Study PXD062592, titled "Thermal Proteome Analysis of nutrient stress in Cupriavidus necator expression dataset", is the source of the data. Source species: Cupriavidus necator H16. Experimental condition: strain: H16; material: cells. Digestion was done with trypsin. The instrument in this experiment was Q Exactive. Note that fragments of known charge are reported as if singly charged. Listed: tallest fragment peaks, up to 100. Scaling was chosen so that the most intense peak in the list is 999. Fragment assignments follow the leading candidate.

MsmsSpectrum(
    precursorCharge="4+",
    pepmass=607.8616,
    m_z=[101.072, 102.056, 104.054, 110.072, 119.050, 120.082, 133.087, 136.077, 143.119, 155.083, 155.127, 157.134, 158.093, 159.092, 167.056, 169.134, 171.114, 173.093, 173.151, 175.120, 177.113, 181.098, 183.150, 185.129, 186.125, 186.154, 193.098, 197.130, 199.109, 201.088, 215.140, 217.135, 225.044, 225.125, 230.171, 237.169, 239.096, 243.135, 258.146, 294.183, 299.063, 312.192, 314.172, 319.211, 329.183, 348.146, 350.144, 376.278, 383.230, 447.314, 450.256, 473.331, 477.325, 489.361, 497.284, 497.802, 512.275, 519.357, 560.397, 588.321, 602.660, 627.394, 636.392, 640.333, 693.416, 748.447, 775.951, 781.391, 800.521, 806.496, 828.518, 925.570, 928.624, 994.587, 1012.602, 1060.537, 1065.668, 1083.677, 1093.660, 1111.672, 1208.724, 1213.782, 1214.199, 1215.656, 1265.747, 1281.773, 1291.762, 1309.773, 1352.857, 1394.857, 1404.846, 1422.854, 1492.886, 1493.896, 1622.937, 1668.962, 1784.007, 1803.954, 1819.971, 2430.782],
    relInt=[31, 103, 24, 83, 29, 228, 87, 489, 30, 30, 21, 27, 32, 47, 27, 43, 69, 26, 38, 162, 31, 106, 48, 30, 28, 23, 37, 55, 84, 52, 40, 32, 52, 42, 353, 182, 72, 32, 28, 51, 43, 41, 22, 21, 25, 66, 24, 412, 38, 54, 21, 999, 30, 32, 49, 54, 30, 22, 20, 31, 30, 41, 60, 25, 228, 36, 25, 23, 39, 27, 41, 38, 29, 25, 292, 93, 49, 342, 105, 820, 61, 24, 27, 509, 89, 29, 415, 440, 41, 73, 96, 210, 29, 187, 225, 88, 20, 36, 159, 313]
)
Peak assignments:
| m/z | ion |
|---|---|
| 102.056 | imm E |
| 136.077 | imm Y |
| 143.119 | internal LG-CO |
| 157.134 | internal LA-CO |
| 169.134 | internal VP-CO |
| 171.114 | internal LG |
| 173.093 | internal AE-CO |
| 181.098 | internal PT-H2O |
| 185.129 | internal LA |
| 197.130 | internal VP |
| 199.109 | internal PT |
| 201.088 | internal AE |
| 215.140 | internal TL |
| 225.125 | internal LE-H2O |
| 230.171 | intact tag |
| 237.169 | y2^2 |
| 243.135 | internal LE |
| 294.183 | internal PTL-H2O |
| 312.192 | internal PTL |
| 314.172 | internal LAE |
| 376.278 | y1 |
| 383.230 | internal PTLA |
| 473.331 | y2 |
| 497.802 | b7-H2O^2 |
| 512.275 | internal PTLAE |
| 636.392 | y3 |
| 693.416 | y4 |
| 800.521 | a5 |
| 806.496 | y5 |
| 828.518 | b5 |
| 925.570 | b6 |
| 994.587 | b7-H2O |
| 1012.602 | b7 |
| 1083.677 | a8 |
| 1093.660 | b8-H2O |
| 1111.672 | b8 |
| 1208.724 | b9 |
| 1281.773 | a10 |
| 1291.762 | b10-H2O |
| 1309.773 | b10 |
| 1394.857 | a11 |
| 1404.846 | b11-H2O |
| 1422.854 | b11 |
| 1493.896 | b12 |
| 1622.937 | b13 |
| 1784.007 | y15-NH3 |
Candidate: [+229.1629]-RLESLPSVPTLAELGYPK[+229.1629]
Posterior probability: 99%
Runners-up: nothing close
PTMs: a TMT 6/10/11-plex tag on the N-terminus and a TMT 6/10/11-plex tag on K18; Formula: C106[13C]8H188N24[15N]2O31; Matched intensity: 69%; Cleavages seen: 13 of 17